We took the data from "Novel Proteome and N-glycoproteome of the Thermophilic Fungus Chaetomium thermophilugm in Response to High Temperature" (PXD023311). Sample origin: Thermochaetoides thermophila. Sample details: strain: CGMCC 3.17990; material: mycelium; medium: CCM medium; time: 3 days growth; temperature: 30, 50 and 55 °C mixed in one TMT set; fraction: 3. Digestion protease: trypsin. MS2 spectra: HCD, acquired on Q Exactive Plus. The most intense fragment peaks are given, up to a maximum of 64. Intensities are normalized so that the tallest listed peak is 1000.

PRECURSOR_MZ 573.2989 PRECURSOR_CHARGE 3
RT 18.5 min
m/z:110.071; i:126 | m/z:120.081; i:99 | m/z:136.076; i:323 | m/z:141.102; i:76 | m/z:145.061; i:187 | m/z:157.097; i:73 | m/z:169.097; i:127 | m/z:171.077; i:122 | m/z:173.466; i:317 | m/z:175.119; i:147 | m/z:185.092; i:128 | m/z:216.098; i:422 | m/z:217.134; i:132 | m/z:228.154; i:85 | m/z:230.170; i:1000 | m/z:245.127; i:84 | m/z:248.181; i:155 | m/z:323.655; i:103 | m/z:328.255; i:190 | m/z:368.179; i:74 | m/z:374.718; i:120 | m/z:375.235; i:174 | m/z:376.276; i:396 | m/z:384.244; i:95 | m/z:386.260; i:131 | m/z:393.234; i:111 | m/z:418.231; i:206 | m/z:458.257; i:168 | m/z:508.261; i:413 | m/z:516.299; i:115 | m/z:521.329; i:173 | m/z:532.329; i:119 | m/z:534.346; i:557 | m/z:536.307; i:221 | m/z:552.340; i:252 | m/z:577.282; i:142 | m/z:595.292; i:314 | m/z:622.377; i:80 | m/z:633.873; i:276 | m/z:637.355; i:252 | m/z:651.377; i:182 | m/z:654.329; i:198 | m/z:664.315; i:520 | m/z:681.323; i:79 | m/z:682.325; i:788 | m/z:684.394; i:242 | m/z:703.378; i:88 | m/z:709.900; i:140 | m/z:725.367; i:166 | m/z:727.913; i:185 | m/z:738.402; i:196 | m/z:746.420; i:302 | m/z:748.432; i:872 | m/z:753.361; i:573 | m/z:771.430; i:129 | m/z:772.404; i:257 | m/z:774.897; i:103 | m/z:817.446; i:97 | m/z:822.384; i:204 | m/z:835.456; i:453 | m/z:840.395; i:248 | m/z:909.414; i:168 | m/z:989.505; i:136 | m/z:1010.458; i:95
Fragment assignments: 120.081 -> imm(F) | 145.061 -> b2 | 216.098 -> b3 | 230.170 -> intact tag | 376.276 -> y1 | 418.231 -> y5^2+ | 536.307 -> y2 | 637.355 -> y3 | 738.402 -> y4 | 817.446 -> y5-H2O | 835.456 -> y5
Top candidate: SGAAPAPSPFPTTC[+57.0215]K[+229.1629] - 0.99
Modified residues: carbamidomethylation on C14 and a TMT 6/10/11-plex tag on K15
Share of listed intensity explained: 24%
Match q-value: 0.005
From protein: Glucoamylase (CTHT_0002240, G0RZA2)
Organism: Chaetomium thermophilum
Observed mass: 1716.875 Da